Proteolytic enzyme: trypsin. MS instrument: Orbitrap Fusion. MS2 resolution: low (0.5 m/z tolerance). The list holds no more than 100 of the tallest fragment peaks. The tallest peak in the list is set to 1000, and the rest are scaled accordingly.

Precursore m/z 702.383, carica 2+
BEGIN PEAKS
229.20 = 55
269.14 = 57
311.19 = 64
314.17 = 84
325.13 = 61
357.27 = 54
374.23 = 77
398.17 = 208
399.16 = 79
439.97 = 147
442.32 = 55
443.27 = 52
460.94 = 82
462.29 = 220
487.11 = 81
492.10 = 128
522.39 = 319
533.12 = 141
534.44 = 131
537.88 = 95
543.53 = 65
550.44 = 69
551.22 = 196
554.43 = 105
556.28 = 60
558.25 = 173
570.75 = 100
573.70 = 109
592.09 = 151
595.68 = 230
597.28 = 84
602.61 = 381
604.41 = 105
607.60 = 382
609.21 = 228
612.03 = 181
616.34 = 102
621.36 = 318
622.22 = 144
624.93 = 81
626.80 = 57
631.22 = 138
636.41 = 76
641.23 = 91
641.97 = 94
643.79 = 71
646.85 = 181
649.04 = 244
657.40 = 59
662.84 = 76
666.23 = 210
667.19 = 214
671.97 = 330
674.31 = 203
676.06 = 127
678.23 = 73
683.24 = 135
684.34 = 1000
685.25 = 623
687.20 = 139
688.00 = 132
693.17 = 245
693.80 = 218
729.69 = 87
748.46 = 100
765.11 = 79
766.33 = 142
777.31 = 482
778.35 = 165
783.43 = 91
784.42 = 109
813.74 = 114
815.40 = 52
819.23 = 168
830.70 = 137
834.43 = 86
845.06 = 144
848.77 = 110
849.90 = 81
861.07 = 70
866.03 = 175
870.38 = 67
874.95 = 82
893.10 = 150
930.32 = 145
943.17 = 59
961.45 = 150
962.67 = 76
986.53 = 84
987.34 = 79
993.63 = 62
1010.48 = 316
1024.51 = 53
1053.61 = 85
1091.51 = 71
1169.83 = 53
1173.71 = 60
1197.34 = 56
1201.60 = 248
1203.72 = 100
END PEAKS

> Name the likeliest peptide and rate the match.
TVLELAGVVNGM(ox)GK
Estimated probability: 0.99

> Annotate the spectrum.
314.17 [b3], 522.39 [y5], 556.28 [b5], 602.61 [y12^2], 609.21 [b6-18], 621.36 [y6], 622.22 [y6 iso1], 684.34 [b7], 777.31 [y8], 778.35 [y8 iso1], 783.43 [b8], 961.45 [y10], 1053.61 [b11], 1203.72 [y12]

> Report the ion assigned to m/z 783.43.
That's b8 at m/z 783.43, in other words the first 8 residues (TVLELAGV), charge 1+.

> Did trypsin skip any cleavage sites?
There are none.